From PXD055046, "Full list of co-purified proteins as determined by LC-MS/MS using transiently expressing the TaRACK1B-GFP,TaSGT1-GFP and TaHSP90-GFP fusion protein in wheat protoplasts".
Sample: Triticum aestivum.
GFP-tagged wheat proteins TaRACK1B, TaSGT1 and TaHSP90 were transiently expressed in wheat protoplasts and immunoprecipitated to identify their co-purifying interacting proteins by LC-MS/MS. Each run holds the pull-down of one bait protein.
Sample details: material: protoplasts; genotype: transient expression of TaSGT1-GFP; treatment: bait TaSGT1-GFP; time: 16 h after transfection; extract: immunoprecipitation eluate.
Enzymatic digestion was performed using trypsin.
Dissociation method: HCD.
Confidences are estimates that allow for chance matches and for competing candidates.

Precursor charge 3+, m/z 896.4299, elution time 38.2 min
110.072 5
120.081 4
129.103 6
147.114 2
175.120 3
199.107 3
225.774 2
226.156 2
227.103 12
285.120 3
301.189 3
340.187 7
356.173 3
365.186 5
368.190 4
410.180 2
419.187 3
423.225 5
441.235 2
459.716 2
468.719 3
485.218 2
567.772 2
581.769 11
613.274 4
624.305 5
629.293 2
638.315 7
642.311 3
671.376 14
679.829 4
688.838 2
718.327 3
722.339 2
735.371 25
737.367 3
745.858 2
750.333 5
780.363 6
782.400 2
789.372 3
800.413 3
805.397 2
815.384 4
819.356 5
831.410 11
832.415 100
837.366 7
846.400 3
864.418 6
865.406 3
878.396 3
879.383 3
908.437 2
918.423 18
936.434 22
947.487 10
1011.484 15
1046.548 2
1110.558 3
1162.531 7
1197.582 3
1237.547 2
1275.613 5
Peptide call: AFHEQHSVPEITNSVFEPSSVM[Oxidation]AK
Est. probability: 0.99
Next best: none close
Formula: C118H179N31O39S; Calculated mass: 2686.2697 Da; Mass error: -0.7 ppm; Share of listed intensity explained: 63%; Cleavages seen: 17 of 23; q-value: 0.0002; Order not shown by the fragments: A1-H3, P9-E10, S19-V21, M22-A23
Fragment matches: 110.072 (imm(H)); 120.081 (imm(F)); 129.103 (y1-H2O); 147.114 (y1); 199.107 (internal PE-CO); 227.103 (internal PE); 301.189 (y3-CH4SO); 340.187 (internal PEI); 356.173 (b3); 365.186 (y3); 368.190 (y7 2+); 410.180 (b7-H2O 2+); 419.187 (b7 2+); 441.235 (internal PEIT); 459.716 (b8-H2O 2+); 468.719 (b8 2+); 485.218 (b4); 581.769 (b10 2+); 613.274 (b5); 638.315 (y6); 642.311 (internal PEITNS); 671.376 (y7-CH4SO); 679.829 (b12-H2O 2+); 688.838 (b12 2+); 722.339 (a6); 735.371 (y7); 745.858 (b13 2+); 750.333 (b6); 780.363 (b14-H2O 2+); 789.372 (b14 2+); 800.413 (y8-CH4SO); 819.356 (b7-H2O); 837.366 (b7); 846.400 (y8-H2O); 864.418 (y8); 908.437 (a8); 918.423 (b8-H2O); 936.434 (b8); 947.487 (y9-CH4SO); 1011.484 (y9); 1046.548 (y10-CH4SO); 1110.558 (y10); 1162.531 (b10); 1197.582 (y11); 1275.613 (b11)